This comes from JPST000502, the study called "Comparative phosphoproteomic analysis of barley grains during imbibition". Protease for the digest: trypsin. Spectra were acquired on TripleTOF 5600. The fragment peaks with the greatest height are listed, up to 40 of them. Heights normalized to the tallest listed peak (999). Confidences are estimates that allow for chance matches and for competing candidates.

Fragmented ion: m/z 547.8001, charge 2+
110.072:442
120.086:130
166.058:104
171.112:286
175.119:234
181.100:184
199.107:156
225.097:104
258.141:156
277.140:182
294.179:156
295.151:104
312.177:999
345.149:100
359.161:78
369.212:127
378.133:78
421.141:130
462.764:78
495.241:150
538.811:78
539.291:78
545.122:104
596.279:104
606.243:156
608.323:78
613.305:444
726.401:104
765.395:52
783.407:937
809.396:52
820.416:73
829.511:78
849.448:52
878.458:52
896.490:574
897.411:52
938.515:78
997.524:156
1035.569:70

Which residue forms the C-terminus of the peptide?
R = arginine.

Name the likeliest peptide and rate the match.
PTIGISVDHR, probability 0.99

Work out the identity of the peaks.
imm H (110.072) | a2 (171.112) | y1 (175.119) | b2-H2O (181.100) | b2 (199.107) | b3-H2O (294.179) | y2-NH3 (295.151) | y2 (312.177) | b4 (369.212) | precursor-NH3(2+) (539.291) | y5-NH3 (596.279) | y5 (613.305) | y7-H2O (765.395) | y7 (783.407) | y8 (896.490)

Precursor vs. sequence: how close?
With a calculated m/z of 547.8013, the error comes to -2.2 ppm.

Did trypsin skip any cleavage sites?
No.